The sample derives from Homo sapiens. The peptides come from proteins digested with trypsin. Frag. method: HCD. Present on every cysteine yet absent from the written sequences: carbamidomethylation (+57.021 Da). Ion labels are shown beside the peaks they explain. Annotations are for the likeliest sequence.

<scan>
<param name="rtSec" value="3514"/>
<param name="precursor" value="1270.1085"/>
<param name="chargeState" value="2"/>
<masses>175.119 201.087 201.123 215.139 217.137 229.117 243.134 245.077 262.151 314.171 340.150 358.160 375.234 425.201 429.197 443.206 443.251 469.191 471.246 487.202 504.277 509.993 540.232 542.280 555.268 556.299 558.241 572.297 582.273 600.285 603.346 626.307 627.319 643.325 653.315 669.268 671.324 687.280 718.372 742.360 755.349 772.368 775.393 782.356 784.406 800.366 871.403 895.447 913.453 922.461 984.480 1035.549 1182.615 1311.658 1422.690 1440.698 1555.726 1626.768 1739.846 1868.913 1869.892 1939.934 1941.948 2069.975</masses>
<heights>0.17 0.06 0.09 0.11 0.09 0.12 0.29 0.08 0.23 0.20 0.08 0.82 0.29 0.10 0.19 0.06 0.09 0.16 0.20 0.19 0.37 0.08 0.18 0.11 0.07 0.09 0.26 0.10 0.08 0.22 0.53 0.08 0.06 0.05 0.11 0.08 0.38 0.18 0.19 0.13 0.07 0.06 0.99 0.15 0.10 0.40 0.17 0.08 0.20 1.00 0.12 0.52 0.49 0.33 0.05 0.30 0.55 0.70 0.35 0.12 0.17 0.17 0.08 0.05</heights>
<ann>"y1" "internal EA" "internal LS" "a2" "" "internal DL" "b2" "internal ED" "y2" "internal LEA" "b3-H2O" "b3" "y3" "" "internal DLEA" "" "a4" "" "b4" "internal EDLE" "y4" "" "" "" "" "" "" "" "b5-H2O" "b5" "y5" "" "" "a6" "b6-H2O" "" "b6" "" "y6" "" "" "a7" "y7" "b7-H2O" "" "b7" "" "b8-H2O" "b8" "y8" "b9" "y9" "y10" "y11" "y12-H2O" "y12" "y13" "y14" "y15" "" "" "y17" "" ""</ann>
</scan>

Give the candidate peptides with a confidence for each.
LEDLEAELADEEFLFGDVELSR
Probability: 0.99
Other contenders: -

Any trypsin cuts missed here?
Missed sites: 0.

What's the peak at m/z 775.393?
That's y7 at m/z 775.393, in other words the last 7 residues (GDVELSR), charge 1+.

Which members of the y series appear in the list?
y1, y2, y3, y4, y5, y6, y7, y8, y9, y10, y11, y12, y13, y14, y15 and y17.